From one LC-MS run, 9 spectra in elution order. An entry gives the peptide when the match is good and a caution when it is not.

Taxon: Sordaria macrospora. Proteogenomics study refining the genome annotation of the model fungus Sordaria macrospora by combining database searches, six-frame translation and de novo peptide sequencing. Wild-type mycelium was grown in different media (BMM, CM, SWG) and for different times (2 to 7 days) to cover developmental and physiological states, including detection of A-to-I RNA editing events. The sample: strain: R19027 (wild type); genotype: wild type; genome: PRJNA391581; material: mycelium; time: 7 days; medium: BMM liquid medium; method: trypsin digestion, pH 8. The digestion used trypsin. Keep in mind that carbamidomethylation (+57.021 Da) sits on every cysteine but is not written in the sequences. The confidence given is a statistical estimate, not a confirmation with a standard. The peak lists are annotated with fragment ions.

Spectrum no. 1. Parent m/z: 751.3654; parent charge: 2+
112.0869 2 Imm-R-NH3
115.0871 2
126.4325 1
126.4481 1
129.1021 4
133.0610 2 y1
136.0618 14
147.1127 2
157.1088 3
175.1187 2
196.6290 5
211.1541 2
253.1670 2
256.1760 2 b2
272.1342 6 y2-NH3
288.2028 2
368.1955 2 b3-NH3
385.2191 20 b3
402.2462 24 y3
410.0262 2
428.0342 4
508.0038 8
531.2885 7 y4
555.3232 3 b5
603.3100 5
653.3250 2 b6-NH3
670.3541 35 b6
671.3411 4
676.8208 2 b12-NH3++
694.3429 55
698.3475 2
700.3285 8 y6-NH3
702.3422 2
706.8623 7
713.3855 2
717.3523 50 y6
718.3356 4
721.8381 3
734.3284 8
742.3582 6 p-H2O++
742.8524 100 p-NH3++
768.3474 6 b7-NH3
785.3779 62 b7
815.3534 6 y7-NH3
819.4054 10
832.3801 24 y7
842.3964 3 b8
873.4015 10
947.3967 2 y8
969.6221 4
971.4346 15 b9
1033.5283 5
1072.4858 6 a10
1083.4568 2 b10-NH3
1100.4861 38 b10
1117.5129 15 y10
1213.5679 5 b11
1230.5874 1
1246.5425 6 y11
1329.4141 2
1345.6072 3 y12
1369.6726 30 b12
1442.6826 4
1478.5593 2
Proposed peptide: RVEGLDDGEELRN (confidence 99%)

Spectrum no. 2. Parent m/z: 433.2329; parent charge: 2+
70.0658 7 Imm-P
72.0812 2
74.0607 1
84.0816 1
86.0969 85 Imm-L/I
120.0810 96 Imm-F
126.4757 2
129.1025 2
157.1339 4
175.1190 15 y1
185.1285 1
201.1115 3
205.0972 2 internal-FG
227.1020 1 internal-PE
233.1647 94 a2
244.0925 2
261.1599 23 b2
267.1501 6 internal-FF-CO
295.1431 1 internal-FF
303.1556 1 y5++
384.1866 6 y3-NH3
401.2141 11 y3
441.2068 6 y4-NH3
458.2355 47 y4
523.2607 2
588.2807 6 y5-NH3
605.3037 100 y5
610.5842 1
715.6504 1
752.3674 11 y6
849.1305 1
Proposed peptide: LFFGPER (confidence 99%)

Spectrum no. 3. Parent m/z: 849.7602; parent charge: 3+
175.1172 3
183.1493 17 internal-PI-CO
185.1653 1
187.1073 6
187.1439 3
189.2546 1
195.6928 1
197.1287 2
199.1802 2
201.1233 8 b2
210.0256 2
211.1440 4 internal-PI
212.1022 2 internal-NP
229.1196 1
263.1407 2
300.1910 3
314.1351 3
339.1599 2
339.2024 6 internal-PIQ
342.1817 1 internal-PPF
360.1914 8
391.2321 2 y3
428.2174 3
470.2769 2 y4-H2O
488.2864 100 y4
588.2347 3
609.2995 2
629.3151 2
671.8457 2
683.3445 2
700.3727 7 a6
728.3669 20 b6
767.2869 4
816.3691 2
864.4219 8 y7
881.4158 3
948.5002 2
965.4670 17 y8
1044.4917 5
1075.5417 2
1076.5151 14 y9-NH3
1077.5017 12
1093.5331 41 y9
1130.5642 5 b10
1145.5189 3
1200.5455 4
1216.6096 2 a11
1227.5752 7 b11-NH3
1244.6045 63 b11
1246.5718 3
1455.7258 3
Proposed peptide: VTYNLHPSFANPIQTFNDPPFK (confidence 90%)

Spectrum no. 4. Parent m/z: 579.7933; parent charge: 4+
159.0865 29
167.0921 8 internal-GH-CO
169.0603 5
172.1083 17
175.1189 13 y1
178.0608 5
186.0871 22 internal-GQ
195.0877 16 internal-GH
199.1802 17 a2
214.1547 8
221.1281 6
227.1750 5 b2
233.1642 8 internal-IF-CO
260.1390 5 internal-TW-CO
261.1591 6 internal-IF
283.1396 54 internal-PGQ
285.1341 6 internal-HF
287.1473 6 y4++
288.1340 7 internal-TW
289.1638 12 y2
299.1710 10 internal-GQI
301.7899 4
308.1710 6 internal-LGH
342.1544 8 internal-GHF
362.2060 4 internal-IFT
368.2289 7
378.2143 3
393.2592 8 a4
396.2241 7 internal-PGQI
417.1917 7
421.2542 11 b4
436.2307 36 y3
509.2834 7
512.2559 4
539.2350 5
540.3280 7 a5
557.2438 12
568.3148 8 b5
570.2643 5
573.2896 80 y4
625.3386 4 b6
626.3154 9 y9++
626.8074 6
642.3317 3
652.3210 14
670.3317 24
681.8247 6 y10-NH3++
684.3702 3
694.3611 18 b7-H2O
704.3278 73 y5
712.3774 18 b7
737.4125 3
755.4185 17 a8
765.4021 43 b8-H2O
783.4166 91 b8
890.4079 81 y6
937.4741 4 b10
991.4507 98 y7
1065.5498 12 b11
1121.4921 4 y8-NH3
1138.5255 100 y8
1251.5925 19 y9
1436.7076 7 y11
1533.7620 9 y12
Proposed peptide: LLGHFGSAPGQIFTWMHFNR (confidence 99%)

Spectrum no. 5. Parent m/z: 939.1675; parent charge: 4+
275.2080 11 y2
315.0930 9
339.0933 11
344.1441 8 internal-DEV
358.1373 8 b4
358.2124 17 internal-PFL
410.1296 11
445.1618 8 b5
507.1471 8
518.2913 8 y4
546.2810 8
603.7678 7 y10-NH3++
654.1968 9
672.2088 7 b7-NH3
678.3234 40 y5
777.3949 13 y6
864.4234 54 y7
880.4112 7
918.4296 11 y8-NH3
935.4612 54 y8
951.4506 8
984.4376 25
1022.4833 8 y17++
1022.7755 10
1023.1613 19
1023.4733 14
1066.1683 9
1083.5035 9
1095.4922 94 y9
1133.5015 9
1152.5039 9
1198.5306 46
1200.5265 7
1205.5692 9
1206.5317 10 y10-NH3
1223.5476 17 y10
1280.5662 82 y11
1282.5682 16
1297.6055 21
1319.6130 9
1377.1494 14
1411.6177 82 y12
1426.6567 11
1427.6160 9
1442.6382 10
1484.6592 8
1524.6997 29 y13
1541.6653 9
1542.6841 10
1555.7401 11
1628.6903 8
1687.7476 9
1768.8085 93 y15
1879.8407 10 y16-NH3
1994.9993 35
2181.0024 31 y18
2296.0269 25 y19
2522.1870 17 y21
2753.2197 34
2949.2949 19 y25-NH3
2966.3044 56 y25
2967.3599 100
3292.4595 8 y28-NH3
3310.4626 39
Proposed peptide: ADNGSDEVDVDDLLDHFQPFLMGQCASVCNEKK (confidence 99%)

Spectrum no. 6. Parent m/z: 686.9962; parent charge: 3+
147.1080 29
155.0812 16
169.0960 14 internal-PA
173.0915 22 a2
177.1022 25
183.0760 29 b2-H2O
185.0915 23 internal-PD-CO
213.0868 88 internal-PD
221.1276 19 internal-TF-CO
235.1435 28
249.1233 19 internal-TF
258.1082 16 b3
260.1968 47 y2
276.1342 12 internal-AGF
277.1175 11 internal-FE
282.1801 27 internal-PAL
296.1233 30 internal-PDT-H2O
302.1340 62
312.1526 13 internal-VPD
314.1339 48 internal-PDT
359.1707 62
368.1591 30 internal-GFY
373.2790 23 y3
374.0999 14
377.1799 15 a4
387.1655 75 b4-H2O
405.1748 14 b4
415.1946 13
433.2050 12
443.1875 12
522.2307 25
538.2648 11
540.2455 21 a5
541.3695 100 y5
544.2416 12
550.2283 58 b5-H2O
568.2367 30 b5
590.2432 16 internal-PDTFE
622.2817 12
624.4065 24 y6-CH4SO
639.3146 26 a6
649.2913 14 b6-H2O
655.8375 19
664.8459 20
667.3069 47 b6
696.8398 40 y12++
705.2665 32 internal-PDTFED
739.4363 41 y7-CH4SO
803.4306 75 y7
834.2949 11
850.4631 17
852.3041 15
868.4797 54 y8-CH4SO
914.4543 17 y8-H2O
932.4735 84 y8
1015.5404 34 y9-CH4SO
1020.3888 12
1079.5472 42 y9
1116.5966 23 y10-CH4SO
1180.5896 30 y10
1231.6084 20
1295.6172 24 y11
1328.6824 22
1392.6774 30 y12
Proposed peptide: EAGFYVPDTFEDM[Oxidation]PALLK (confidence 99%)

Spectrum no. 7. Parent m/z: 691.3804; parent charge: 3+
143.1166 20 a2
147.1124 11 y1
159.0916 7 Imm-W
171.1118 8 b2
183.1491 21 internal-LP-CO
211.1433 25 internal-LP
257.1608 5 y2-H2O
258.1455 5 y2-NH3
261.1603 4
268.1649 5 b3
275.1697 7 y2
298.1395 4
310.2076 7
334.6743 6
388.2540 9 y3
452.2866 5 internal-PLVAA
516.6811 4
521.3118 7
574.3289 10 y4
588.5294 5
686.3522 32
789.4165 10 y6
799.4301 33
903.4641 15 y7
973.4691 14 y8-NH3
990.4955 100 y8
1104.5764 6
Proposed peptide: GLPLVAASM[Oxidation]LLSNSQWLQK (confidence 99%)

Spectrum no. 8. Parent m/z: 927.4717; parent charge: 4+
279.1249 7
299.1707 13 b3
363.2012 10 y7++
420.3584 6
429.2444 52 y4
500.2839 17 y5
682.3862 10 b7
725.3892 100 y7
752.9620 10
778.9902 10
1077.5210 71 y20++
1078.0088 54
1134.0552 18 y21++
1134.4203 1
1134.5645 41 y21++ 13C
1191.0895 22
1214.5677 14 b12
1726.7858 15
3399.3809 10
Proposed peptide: INALQAATEAACLILGVDETIRNEESQAPQAPGQK (confidence 60%)

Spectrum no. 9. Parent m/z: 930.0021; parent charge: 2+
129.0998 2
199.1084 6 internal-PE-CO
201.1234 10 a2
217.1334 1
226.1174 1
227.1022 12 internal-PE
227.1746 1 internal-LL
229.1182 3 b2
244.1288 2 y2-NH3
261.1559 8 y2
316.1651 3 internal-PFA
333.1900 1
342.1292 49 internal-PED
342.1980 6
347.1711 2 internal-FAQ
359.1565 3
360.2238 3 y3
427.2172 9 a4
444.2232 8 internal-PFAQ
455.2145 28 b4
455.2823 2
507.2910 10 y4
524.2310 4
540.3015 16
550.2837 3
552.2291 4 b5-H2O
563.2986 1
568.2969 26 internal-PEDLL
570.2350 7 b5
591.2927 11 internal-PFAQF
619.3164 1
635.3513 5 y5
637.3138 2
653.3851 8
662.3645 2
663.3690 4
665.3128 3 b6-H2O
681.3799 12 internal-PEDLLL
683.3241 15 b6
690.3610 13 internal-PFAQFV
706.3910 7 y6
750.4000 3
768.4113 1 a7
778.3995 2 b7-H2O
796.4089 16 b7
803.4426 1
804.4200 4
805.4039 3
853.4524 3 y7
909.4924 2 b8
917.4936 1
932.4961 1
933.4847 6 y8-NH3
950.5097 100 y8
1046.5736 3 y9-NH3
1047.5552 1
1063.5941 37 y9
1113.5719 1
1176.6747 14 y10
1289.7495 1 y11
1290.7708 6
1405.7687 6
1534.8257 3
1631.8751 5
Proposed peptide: DIPEDLLLPFAQFVNK (confidence 99%)